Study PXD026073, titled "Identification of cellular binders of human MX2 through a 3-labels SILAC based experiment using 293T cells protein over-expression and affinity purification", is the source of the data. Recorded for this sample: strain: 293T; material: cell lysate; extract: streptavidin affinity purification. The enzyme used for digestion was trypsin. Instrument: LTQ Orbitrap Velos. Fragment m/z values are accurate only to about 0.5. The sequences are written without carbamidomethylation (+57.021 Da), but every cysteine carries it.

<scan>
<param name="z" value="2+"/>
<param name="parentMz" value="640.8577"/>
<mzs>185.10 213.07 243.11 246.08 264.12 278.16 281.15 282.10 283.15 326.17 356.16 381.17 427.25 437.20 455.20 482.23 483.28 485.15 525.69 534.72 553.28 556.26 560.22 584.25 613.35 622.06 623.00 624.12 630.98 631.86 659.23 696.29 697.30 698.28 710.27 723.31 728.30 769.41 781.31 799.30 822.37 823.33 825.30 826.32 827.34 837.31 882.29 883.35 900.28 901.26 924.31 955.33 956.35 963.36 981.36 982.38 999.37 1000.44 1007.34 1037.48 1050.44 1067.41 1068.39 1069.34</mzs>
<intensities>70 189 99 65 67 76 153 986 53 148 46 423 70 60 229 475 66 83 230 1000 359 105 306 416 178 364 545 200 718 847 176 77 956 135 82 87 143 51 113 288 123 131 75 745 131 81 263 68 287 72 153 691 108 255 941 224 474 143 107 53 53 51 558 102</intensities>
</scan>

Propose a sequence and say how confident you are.
VLLEEGSATVPR(+10.01) 99%

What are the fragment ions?
- b2, 213.07
- y2-H2O, 264.12
- y2, 282.10
- b3, 326.17
- y3, 381.17
- a4, 427.25
- b4-H2O, 437.20
- b4, 455.20
- y4, 482.23
- y4 iso1, 483.28
- y10^2+, 534.72
- y5, 553.28
- a5, 556.26
- b5, 584.25
- p-H2O^2+, 631.86
- y7, 697.30
- y7 iso1, 698.28
- b7-H2O, 710.27
- b7, 728.30
- b8-H2O, 781.31
- b8, 799.30
- y8, 826.32
- y8 iso1, 827.34
- b9-H2O, 882.29
- b9-H2O iso1, 883.35
- b9, 900.28
- b9 iso1, 901.26
- y9, 955.33
- y9 iso1, 956.35
- b10, 999.37
- b10 iso1, 1000.44
- y10-H2O, 1050.44
- y10, 1068.39
- y10 iso1, 1069.34

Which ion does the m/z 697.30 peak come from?
m/z: 697.30 | Ion: y7 | Description: the last 7 residues (GSATVPR), charge 1+